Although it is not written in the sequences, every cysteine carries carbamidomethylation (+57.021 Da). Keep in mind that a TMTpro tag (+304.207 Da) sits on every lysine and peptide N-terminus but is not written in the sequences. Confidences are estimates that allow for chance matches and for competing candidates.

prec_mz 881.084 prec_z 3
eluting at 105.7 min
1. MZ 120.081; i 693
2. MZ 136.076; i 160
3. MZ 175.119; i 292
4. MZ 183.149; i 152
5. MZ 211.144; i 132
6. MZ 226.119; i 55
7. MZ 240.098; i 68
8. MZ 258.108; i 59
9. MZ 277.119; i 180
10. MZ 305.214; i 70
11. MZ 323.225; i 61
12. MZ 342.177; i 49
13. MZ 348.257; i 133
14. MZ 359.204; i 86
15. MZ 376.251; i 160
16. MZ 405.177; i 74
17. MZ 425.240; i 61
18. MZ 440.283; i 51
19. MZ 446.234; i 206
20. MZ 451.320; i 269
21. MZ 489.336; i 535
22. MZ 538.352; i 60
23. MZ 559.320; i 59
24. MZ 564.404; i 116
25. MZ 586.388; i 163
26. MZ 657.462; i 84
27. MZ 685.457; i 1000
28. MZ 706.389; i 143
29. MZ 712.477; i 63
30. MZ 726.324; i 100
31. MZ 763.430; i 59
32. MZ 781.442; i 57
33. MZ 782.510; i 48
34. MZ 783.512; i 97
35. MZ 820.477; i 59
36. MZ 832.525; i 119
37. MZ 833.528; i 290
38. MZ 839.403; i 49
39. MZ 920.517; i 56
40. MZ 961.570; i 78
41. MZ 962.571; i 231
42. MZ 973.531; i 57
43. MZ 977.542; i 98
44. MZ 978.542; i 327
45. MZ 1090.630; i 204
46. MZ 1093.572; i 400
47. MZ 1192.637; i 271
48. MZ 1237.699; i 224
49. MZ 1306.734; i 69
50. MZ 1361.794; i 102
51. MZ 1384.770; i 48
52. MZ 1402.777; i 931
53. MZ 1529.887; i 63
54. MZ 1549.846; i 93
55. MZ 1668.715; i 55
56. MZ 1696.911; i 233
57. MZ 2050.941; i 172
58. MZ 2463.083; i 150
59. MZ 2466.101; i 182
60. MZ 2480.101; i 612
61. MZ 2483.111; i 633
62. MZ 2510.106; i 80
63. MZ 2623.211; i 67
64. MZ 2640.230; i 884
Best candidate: AGVSPTAGGCVGSGGGGGGGGGGCSSRR isolated at M+1
Match probability: 15%
Other candidates: NGDENYMEFLEVLTEQLDR, carrying a sodium ion in place of a proton (+21.982 Da) at an undetermined site (prob. 10%)
Measured neutral mass: 2640.230 Da (M+1 peak)
Annotation (best match):
y1: 175.119
cleaved tag: 305.214
a1: 348.257
b1: 376.251
b27: 2466.101
parent: 2640.230

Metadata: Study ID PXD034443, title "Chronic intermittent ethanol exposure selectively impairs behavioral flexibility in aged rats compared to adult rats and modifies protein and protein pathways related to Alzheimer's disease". Sample origin: Rattus norvegicus. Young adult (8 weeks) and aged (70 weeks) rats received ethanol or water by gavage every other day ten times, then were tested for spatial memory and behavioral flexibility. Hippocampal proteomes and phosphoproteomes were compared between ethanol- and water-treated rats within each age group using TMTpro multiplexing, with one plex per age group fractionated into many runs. Sample details: material: hippocampus; time: aged (70 weeks old at start); tmt mix: ethanol gavage and water gavage rats; fraction: 19. Protease for the digest: trypsin. Acquisition was done on Q Exactive HF.